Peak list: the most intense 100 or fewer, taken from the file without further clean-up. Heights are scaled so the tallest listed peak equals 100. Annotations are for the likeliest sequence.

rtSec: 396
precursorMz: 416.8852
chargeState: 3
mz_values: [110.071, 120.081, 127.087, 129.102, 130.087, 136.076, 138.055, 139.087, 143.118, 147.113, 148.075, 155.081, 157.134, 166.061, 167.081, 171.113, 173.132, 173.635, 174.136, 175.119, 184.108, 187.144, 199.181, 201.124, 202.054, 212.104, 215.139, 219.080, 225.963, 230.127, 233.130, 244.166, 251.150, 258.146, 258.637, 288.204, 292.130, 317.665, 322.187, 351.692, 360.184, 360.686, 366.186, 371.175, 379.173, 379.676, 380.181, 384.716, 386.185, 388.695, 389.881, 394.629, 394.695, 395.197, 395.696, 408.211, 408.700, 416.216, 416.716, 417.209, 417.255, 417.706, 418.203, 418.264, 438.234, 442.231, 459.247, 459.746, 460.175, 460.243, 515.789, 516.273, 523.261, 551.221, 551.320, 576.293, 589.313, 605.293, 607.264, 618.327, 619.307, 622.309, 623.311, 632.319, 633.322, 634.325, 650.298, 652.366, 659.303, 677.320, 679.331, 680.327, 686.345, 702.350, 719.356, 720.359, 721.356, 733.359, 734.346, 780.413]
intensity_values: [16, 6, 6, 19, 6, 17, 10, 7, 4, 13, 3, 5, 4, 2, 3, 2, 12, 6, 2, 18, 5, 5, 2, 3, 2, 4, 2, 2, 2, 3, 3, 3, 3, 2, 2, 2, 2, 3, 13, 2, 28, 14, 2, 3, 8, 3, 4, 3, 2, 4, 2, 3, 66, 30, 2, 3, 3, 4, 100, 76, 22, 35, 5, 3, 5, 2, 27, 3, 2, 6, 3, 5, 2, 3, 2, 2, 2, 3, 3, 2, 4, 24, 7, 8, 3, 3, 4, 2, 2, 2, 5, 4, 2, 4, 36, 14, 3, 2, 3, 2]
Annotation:
mz,ion
147.113,y1+
438.234,y3+
551.320,y4+
652.366,y5+
459.247,y7++
515.789,y8++
589.313,y9++
219.080,b2+
129.102,y1-H2O+
130.087,y1-NH3+
258.146,y2-NH3+
155.081,b2-CH4SO+
110.071,immonium H
136.076,immonium Y
459.746,y7++ isotope
Top hit: AM(ox)IHQTIYQK
Probability: 0.99
Alternatives: -
Modified residues: oxidation on M2 | Precursor error: +0.4 ppm | Explained intensity: 14% | Backbone bonds with an ion: 7 of 9 | Measured neutral mass: 1247.634 Da | Residues whose order the peaks leave open: H4-Q5, Y8-Q9

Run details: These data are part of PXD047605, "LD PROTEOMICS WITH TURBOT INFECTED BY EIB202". The sample material stems from Scophthalmus maximus. The sample: material: liver lipid droplets; time: 48 hours post-injection; treatment: PBS injection (control). The protease here was trypsin. Run on Q Exactive HF, fragmented with HCD.